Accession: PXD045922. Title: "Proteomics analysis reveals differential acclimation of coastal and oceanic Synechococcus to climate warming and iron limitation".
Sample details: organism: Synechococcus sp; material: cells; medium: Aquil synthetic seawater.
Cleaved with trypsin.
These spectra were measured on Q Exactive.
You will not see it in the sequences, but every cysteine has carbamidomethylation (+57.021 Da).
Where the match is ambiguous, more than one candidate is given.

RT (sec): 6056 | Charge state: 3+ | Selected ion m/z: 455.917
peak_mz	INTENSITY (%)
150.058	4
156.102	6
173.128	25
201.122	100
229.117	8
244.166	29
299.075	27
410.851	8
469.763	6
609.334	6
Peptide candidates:
  DLSLTNIHEVPK	75%
  other	25%
Measured neutral mass: 1364.729 Da
Peak assignments:
- y2, 244.166
- y5, 609.334
- b2, 229.117
- a2, 201.122